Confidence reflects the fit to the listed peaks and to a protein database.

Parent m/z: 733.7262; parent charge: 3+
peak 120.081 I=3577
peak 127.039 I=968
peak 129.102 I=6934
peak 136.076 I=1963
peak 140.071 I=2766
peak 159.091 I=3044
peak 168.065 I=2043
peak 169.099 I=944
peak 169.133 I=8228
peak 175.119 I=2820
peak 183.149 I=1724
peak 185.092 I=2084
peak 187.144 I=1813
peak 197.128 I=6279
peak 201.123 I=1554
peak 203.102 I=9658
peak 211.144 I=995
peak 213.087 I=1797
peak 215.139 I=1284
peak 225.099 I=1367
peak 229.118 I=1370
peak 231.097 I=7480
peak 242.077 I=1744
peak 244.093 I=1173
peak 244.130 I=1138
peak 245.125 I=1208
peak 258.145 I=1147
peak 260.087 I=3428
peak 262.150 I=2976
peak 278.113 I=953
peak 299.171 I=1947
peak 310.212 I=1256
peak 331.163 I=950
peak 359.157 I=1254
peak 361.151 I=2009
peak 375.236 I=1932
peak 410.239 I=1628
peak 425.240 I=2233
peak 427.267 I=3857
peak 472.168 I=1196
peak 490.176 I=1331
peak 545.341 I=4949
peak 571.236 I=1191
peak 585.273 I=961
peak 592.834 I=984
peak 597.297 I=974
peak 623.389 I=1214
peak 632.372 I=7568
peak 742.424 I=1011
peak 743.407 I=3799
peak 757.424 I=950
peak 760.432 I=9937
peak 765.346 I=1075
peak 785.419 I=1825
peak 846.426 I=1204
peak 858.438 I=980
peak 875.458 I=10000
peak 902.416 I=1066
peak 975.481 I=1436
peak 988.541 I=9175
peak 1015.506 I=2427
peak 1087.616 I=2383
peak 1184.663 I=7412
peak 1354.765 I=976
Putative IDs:
* TESGDVKQGLPVLDQSGLISR (0.99)
PTMs: none
Elemental formula: C93H159N27O34
Precursor mass error: +1.1 ppm
Measured neutral mass: 2198.157 Da
Cleavage: one end was not made by the enzyme
Order taken from the database: T1-E2, S3-D5, V6-Q8, G17-L18
Labelled peaks:
- 175.119: y1
- 262.150: y2
- 375.236: y3
- 545.341: y5
- 632.372: y6
- 760.432: y7
- 875.458: y8
- 988.541: y9
- 1087.616: y10
- 1184.663: y11
- 592.834: y11²⁺
- 1354.765: y13
- 231.097: b2
- 490.176: b5
- 902.416: b9
- 1015.506: b10
- 245.125: y2-NH3
- 742.424: y7-H2O
- 743.407: y7-NH3
- 858.438: y8-NH3
- 213.087: b2-H2O
- 472.168: b5-H2O
- 571.236: b6-H2O
- 203.102: a2
- 169.133: int. PV-CO
- 183.149: int. LP-CO
- 197.128: int. PV
- 201.123: int. IS
- 211.144: int. LP
- 229.118: int. LD
- 242.077: int. SGD-H2O
- 244.093: int. DQ
- 258.145: int. SGL
- 260.087: int. SGD
- 299.171: int. QGL
- 310.212: int. LPV
- 359.157: int. SGDV
- 425.240: int. PVLD
- 427.267: int. KQGL

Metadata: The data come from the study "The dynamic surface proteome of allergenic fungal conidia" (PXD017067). Sample details: organism: Alternaria alternata; material: resting conidia. Peptides were generated by digestion with trypsin. The experiment used Q Exactive as its mass spectrometer.